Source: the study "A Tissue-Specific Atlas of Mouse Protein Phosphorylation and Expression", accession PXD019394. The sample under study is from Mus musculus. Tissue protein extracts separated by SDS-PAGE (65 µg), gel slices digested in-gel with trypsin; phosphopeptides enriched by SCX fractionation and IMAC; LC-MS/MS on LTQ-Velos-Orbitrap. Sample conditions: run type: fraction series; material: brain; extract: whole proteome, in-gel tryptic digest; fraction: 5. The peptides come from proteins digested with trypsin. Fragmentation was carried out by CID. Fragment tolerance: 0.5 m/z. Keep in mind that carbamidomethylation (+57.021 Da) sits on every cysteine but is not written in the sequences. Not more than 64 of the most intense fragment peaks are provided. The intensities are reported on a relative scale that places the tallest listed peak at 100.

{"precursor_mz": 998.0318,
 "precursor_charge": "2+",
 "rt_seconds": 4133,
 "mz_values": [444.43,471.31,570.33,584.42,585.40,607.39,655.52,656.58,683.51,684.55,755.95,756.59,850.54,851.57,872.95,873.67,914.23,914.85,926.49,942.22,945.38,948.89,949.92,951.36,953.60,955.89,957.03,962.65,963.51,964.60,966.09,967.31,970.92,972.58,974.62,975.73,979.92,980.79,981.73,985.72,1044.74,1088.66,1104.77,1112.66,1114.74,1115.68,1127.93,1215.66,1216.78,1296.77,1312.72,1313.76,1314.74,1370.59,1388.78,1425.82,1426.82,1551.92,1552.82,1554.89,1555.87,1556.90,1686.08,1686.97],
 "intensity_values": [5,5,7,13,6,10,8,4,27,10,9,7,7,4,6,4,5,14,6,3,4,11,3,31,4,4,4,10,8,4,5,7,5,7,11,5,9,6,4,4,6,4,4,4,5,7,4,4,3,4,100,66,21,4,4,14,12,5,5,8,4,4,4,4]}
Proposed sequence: VPLMELPTYTGSVYPTVK, 0.99
PTMs: none | Formula: C93H147N19O27S | Theoretical neutral mass: 1994.0435 Da | Cleavages seen: 10 of 17 | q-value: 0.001 | Protein match: A-type potassium channel modulatory protein DPP6 (Dpp6, Q9Z218) | Taxon: Mus musculus
Fragment annotation:
* 444.43 = y4
* 607.39 = y5
* 850.54 = y8
* 951.36 = y9
* 1114.74 = y10
* 1215.66 = y11
* 1312.72 = y12
* 1425.82 = y13
* 1554.89 = y14
* 948.89 = y17++
* 570.33 = b5
* 683.51 = b6
* 1044.74 = b9
* 1388.78 = b13
* 1551.92 = b14
* 655.52 = a6
* 684.55 = b6 M+1
* 851.57 = y8 M+1
* 1216.78 = y11 M+1
* 1313.76 = y12 M+1
* 1426.82 = y13 M+1
* 1552.82 = b14 M+1
* 1555.87 = y14 M+1